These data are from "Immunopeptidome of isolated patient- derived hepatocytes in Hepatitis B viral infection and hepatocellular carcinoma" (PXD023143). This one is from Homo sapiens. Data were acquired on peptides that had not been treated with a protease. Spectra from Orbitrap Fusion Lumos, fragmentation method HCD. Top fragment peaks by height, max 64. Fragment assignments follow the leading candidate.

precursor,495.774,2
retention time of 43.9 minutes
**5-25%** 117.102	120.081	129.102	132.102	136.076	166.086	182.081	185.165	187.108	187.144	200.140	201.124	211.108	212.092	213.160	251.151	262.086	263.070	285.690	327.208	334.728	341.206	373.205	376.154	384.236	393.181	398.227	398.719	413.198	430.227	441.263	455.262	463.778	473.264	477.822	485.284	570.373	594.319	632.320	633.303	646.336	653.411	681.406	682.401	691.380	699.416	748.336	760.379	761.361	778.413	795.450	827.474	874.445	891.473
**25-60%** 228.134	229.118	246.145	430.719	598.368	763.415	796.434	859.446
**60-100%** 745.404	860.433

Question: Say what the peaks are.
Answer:
y1 +L 132.102
y2 +N 246.145
y3 +M(ox) 393.181
y6 +RTL 763.415
y7 +Q 891.473
b2 +VQ 228.134
b3 +R 384.236
b4 +T 485.284
b5 +L 598.368
b6 +M(ox) 745.404
b6++ 373.205
b7 +N 859.446
b7++ 430.227
y2-NH3 229.118
y3-NH3 376.154
y6-CH4SO 699.416
y7-CH4SO 827.474
y7-NH3 874.445
b2-NH3 211.108
b6-CH4SO 681.406
b7-CH4SO 795.450
a2 200.140
a5 570.373
p-CH4SO++ 463.778
int(M(ox)N) 262.086

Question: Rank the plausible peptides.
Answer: VQRTLM(ox)NL
Reliability: 0.99

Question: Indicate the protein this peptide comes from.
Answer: Transgelin-2 (TAGLN2, P37802), residues 125 to 132.

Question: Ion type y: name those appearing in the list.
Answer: y1, y2, y3, y6 and y7.

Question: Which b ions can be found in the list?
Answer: b2, b3, b4, b5, b6 and b7.